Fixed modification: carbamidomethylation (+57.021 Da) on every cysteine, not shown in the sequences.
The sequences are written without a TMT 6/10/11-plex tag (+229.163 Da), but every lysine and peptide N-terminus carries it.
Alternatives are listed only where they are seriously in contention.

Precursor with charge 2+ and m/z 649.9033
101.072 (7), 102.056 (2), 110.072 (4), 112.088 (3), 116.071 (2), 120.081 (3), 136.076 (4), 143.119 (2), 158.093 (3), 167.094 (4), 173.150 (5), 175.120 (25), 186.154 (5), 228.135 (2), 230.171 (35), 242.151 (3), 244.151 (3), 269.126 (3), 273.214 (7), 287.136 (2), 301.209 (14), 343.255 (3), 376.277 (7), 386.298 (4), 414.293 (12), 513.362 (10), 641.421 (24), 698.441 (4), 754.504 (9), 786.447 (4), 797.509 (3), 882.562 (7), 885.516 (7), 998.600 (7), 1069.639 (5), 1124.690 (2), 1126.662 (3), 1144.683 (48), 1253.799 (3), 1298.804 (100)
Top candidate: AIVQIQLER
Match confidence: 99%
Other contenders: -
Precursor mass error: -0.0 ppm
Bonds covered: 7 of 8
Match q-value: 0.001
Observed mass: 1297.792 Da
Peak annotations:
Q immonium 101.072
E immonium 102.056
R-NH3 immonium 112.088
y1-NH3 158.093
y1 175.120
whole tag 230.171
a1 273.214
y2-NH3 287.136
b1 301.209
a2 386.298
b2 414.293
b3 513.362
b4 641.421
b5 754.504
y6 786.447
b6 882.562
y7 885.516
y8 998.600
b8 1124.690
parent 1298.804

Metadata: Sample organism: Cupriavidus necator H16. Recorded for this sample: strain: H16; material: cells. The proteins had been digested by trypsin. Acquisition was done on Q Exactive. Charge deconvolution was applied to those fragments whose charge was readable.